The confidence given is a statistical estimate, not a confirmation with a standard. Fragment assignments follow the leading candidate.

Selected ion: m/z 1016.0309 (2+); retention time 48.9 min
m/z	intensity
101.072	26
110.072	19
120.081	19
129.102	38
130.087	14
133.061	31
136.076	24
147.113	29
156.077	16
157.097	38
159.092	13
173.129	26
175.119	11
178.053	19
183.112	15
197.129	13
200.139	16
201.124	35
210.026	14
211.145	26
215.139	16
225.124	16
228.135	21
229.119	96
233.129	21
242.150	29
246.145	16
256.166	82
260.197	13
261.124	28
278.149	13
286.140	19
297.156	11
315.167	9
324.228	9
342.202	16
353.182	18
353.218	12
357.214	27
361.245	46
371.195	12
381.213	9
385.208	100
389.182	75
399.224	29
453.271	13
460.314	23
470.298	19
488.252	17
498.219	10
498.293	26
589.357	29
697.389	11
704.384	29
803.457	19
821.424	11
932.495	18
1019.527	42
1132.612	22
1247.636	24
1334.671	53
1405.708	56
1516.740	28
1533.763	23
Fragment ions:
* 385.208 = b_4
* 229.119 = internal VE
* 256.166 = b_3
* 1405.708 = y_13
* 1334.671 = y_12
* 361.245 = y_3
* 1019.527 = y_9
* 129.102 = a_2
* 157.097 = b_2
* 201.124 = internal LS
* 704.384 = y_6
* 242.150 = internal IQ
* 589.357 = y_5
* 147.113 = y_1
* 1516.740 = y_14-17
* 357.214 = a_4
* 101.072 = imm(Q)
* 498.293 = b_5
* 173.129 = internal LS-28
* 1247.636 = y_11
* 460.314 = y_4
* 1533.763 = y_14
* 1132.612 = y_10
* 470.298 = a_5
* 803.457 = y_7
* 932.495 = y_8
* 353.182 = internal EIQ-18
* 342.202 = internal VEI
* 215.139 = internal TI
* 183.112 = internal LS-18
* 130.087 = y_1-17
* 197.129 = internal TI-18
* 260.197 = y_2
* 371.195 = internal EIQ
* 697.389 = b_7
ID: GVVEIQASDLSEVDEVTIK
Assignment confidence: 99%
Modifications: none
Formula: C87H147N21O34
Calculated monoisotopic mass: 2030.0419 Da
Precursor error: +2.6 ppm
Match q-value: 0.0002
Source protein: ADF-H domain-containing protein (BOX15_Mlig023025g2, A0A267GWC8)
Protein positions: 112-130
Precursor neutral mass: 2030.047 Da

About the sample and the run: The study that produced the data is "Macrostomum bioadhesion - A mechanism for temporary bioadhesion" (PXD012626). Origin (species): Macrostomum lignano. Recorded for this sample: strain: DV1; material: tail tissue; extract: deglycosylated. Enzyme: trypsin. The measurements used Q Exactive as the mass spectrometer and HCD for fragmentation.